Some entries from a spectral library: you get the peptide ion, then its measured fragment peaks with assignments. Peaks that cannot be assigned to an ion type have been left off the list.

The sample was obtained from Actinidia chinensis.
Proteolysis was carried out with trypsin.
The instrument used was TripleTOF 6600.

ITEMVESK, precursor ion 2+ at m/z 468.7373
> 129.102 / 6% "y_1-H2O"
> 130.090 / 6% "y_1-NH3"
> 147.115 / 6% "y_1"
> 187.142 / 20% "a_2"
> 215.142 / 20% "b_2"
> 234.146 / 11% "y_2"
> 462.256 / 8% "y_4"
> 593.300 / 11% "y_5"
> 704.343 / 6% "y_6-H2O"
> 722.341 / 100% "y_6"
> 805.370 / 6% "y_7-H2O"
> 823.392 / 68% "y_7"
Confidence: firm

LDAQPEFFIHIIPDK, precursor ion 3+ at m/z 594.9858
> 101.072 / 1% "Imm-Q"
> 120.082 / 3% "Imm-F"
> 147.114 / 3% "y_1"
> 201.124 / 6% "a_2"
> 227.105 / 3% "int(PE)"
> 229.119 / 20% "b_2"
> 300.155 / 12% "b_3"
> 359.193 / 23% "y_3"
> 374.171 / 2% "int(PEF)"
> 400.220 / 3% "a_4"
> 410.209 / 2% "b_4-H2O"
> 411.190 / 2% "b_4-NH3"
> 428.213 / 9% "b_4"
> 472.274 / 5% "y_4"
> 491.784 / 2% "y_8(2+)"
> 545.292 / 1% "int(FFIH)"
> 585.357 / 4% "y_5"
> 629.849 / 1% "y_10(2+)"
> 678.371 / 100% "y_11(2+)"
> 722.421 / 4% "y_6"
> 733.401 / 4% "y_12-H2O(2+)"
> 771.380 / 3% "int(PEFFIH)"
> 777.924 / 10% "y_13(2+)"
> 835.435 / 9% "y_14(2+)"
> 835.514 / 2% "y_7"
> 982.571 / 3% "y_8"
> 1061.526 / 1% "b_9"
> 1129.643 / 8% "y_9"
> 1198.586 / 1% "b_10"
> 1258.698 / 1% "y_10"
> 1311.694 / 1% "b_11"
> 1355.724 / 9% "y_11"
> 1466.775 / 4% "y_12-NH3"
> 1483.785 / 1% "y_12"
Confidence: firm